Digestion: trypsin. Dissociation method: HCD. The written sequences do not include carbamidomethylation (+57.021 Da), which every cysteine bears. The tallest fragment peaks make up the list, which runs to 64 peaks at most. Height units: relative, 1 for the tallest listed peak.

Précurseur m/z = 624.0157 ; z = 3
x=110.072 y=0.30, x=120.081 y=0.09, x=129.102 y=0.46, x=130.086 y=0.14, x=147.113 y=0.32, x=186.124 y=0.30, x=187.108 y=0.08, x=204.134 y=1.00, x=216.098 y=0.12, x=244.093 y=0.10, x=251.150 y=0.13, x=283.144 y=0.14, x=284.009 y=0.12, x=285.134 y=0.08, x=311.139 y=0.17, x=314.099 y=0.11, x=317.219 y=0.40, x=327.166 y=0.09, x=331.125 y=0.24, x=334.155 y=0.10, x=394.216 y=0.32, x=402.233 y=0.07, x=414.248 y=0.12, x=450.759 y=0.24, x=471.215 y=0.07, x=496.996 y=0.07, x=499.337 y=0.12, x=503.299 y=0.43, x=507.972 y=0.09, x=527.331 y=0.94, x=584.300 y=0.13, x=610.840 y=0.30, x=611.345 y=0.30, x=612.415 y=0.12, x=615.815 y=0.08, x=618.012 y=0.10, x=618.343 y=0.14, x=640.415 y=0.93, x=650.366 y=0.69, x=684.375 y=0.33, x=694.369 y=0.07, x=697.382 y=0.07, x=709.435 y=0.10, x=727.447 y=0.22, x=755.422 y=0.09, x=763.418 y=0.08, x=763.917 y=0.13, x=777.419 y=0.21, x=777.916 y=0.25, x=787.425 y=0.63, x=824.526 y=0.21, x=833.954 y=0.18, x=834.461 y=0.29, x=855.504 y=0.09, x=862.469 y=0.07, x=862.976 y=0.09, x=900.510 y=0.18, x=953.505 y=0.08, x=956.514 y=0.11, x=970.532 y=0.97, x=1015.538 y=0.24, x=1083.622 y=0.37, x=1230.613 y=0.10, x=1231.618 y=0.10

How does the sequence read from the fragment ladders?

Precursor at m/z 624.0157 and 3+, hence neutral mass 1869.025 Da.

y series | from C-terminus | start H2O + H+ (19.018):
y1 147.113: +128.095 = K
y2 204.134: +57.021 = G
y3 317.219: +113.085 = L/I
y4 503.299: +186.080 = W
y5 650.366: +147.067 = F
y6 787.425: +137.059 = H
y7 900.510: +113.085 = L/I
y8 1015.538: +115.028 = D
The gap from the last y ion to the whole peptide (MH+) is 854.49, which corresponds to an unresolved gap

b ions read from the N-terminal end; the starting point is a proton (1.007):
b(n) 414.248: +413.241 = an unresolved gap
b(n) 527.331: +113.083 = L/I
b(n) 640.415: +113.084 = L/I
b(n) 727.447: +87.032 = S
b(n) 855.504: +128.057 = Q
b(n) 970.532: +115.028 = D
b(n) 1083.622: +113.090 = L/I

Combined: [413.241 Da]LLSQDLHFWLGK. These steps give only the mass of each gap. Read L as L or I.

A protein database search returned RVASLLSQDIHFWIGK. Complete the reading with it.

413.241 Da is RVAS, whose residues add up to 413.239.
Calculated mass 1869.026 Da; observed 1869.025 Da.

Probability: 99%
Peak identities:
110.07	H immonium
120.08	b2-NH3²⁺
129.10	y1-H2O
130.09	y1-NH3
147.11	y1
186.12	y2-H2O
187.11	y2-NH3
204.13	y2
216.10	int(SQ)
244.09	int(QD)
251.15	int(IH)
285.13	int(HF)
317.22	y3
331.13	int(SQD)
334.16	int(FW)
394.22	y6²⁺
414.25	b4
450.76	y7²⁺
471.22	int(HFW)
499.34	a5
503.30	y4
527.33	b5
584.30	int(IHFW)
610.84	b11²⁺
611.35	b11²⁺ iso1
612.42	a6
615.82	y10²⁺
618.01	precursor-H2O³⁺
618.34	precursor-NH3³⁺
640.42	b6
650.37	y5
684.38	b12²⁺
709.44	b7-H2O
727.45	b7
763.42	y13-H2O²⁺
763.92	y13-H2O²⁺ iso1
777.42	b13²⁺
777.92	b13²⁺ iso1
787.43	y6
833.95	b14²⁺
834.46	b14²⁺ iso1
855.50	b8
862.47	b15²⁺
862.98	b15²⁺ iso1
900.51	y7
953.51	b9-NH3
970.53	b9
1015.54	y8
1083.62	b10